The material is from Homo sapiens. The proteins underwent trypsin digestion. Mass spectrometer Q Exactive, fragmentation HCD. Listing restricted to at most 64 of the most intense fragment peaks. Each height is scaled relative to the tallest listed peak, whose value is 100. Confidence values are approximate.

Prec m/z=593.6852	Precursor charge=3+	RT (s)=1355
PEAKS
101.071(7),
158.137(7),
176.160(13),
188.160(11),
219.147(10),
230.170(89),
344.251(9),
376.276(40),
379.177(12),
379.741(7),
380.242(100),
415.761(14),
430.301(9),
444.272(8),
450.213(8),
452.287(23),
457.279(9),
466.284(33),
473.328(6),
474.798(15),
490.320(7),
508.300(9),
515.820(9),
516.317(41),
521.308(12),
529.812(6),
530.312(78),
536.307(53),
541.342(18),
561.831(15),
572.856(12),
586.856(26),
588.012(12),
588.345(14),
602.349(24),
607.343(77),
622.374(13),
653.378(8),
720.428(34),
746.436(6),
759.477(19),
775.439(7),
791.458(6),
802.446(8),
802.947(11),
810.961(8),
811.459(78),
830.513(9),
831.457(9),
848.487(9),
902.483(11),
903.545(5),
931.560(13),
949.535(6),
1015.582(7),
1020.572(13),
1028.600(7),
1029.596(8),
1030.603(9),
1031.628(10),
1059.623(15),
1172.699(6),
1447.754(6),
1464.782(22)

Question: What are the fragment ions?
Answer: 376.28: y1 +K(+229.16), 536.31: y2 +C(+57.02), 607.34: y3 +A, 720.43: y4 +L, 848.49: y5 +Q, 949.54: y6 +T, 1020.57: y7 +A, 759.48: b3 +(+229.16)-K(+229.16)GD, 380.24: b3^2, 830.51: b4 +A, 415.76: b4^2, 931.56: b5 +T, 466.28: b5^2, 1059.62: b6 +Q, 530.31: b6^2, 1172.70: b7 +L, 586.86: b7^2, 622.37: b8^2 +A, 831.46: y5-NH3, 457.28: b5-H2O^2, 521.31: b6-H2O^2, 1031.63: a6, 588.01: parent-NH3^3, 101.07: Imm-Q, 230.17: whole tag, 588.35: parent-NH3^3 13C

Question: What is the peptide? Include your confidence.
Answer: (+229.16)-K(+229.16)GDATQLAC(+57.02)K(+229.16)
P(correct): 0.99

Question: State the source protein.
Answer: Titin (TTN, Q8WZ42), residues 5240 to 5249.